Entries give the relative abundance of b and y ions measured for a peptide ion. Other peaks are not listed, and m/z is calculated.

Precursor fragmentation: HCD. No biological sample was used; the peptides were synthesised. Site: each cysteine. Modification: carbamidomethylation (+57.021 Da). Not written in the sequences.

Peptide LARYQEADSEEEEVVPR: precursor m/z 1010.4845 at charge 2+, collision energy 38
175.119 22 y1+
185.128 17 b2+
272.172 71 y2+
341.230 29 b3+
371.240 22 y3+
470.309 42 y4+
504.293 6 b4+
517.749 1 b9++
582.270 6 b10++
599.351 30 y5+
632.352 9 b5+
646.791 11 b11++
711.313 8 b12++
728.394 23 y6+
761.394 23 b6+
775.834 6 b13++
832.431 10 b7+
857.436 20 y7+
918.424 5 y15++
947.458 100 b8+
953.943 2 y16++
986.479 7 y8+
1034.490 8 b9+
1073.511 80 y9+
1163.533 23 b10+
1188.538 17 y10+
1259.575 33 y11+
1292.575 16 b11+
1388.618 15 y12+
1421.618 12 b12+
1516.676 7 y13+
1550.661 21 b13+
1649.729 5 b14+
1679.740 5 y14+
1748.797 2 b15+

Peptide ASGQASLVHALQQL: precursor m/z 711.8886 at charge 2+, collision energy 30
132.102 12 y1+
159.076 62 b2+
260.160 75 y2+
344.156 75 b4+
388.219 19 y3+
415.194 44 b5+
502.226 12 b6+
582.312 12 b12++
615.310 19 b7+
646.341 19 b13++
709.399 50 y6+
714.378 12 b8+
808.468 38 y7+
851.437 25 b9+
921.552 31 y8+
922.474 44 b10+
1008.584 81 y9+
1035.558 81 b11+
1079.621 75 y10+
1163.617 100 b12+
1264.701 12 y12+

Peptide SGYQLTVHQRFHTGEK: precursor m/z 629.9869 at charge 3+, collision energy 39
145.061 25 b2+
147.113 100 y1+
276.155 8 y2+
308.124 40 b3+
333.177 46 y3+
434.225 71 y4+
436.183 12 b4+
501.759 9 y8++
570.289 58 y9++
571.283 31 y5+
619.823 23 y10++
670.347 32 y11++
718.352 49 y6+
726.889 56 y12++
790.918 16 y13++
874.453 32 y7+
1002.512 38 y8+
1139.570 34 y9+
1238.639 15 y10+
1339.687 17 y11+

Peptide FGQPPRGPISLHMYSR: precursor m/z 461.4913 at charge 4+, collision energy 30
175.119 5 y1+
205.097 12 b2+
262.151 2 y2+
333.156 5 b3+
347.160 29 y5++
403.703 4 y6++
425.214 17 y3+
447.219 3 y7++
471.919 7 y12+++
504.270 100 y13+++
519.280 2 b10++
546.956 1 y14+++
556.255 43 y4+
565.963 39 y15+++
658.848 3 y11++
693.314 21 y5+
707.375 14 y12++
755.901 80 y13++
806.398 3 y6+
893.430 5 y7+